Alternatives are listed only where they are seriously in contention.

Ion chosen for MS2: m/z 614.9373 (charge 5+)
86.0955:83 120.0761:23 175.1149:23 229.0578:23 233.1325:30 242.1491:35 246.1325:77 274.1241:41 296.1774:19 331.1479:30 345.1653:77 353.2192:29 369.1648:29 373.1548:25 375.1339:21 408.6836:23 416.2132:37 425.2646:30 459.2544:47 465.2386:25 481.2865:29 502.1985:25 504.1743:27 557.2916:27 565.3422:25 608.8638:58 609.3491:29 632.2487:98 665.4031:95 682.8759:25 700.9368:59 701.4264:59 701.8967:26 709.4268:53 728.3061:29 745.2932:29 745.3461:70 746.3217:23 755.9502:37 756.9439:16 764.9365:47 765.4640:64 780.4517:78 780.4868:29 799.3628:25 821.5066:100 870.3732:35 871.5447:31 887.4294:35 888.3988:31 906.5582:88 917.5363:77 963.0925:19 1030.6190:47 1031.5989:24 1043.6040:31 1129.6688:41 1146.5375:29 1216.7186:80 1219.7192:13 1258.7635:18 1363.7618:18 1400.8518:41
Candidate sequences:
  MNEEQIAAVC(+57.02)LAVLQALSVLHAQGVIHR (prob. 90%)
Modified residues: carbamidomethylation on C10 | Chemical formula: C133H224N40O39S2 | Precursor error: +9.3 ppm | Bonds covered: 12 of 27 | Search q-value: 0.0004 | Protein's organism: Homo sapiens | Order taken from the database: M1-E3, I6-C10, L11-L14, Q15-A16, V19-L20, Q23-V25, I26-R28
Interpreted peaks:
632.2487  b5
665.4031  y12(2+)
86.0955  imm. L/I
1216.7186  y11
780.4517  y7
608.8638  y11(2+)
709.4268  y6
459.2544  y8(2+)
764.9365  y14(2+)
1129.6688  y10
755.9502  y14-H2O(2+)
870.3732  b8-NH3
242.1491  int(AAV)
331.1479  int(AVC(+57.02))
425.2646  y3
728.3061  b6-NH3
504.1743  b4
565.3422  y10(2+)
375.1339  b3
963.0925  y18(2+)

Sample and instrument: In terms of species, the sample is from Homo sapiens. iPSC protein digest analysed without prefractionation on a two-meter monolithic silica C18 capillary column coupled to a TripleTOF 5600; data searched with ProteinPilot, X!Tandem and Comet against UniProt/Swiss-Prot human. Conditions of this sample: strain: 414C2 induced pluripotent stem cell line; material: cells. Digestion of the proteins employed trypsin. Instrument of acquisition: TripleTOF 5600.